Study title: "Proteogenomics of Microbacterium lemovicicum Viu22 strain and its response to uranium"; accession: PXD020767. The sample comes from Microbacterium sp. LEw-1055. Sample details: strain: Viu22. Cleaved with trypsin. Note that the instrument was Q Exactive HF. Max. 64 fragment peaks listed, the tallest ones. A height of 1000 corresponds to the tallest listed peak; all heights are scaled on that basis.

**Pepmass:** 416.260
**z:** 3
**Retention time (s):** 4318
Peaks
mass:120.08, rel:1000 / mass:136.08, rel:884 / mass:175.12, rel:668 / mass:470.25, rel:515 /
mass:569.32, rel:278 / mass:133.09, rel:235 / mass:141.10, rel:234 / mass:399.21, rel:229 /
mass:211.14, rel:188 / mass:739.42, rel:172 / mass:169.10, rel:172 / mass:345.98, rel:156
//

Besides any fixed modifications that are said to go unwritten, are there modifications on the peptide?
No reportable modification.

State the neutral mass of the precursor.
1245.758 Da, the result of (m/z minus 1.00728) times 3.

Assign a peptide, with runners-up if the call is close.
APLLIAVVASHR
Est. probability: 99%

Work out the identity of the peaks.
141.10 -> a2 | 169.10 -> b2 | 175.12 -> y1 | 211.14 -> internal PL | 399.21 -> y3 | 470.25 -> y4 | 569.32 -> y5 | 739.42 -> y7

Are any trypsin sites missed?
No site was missed.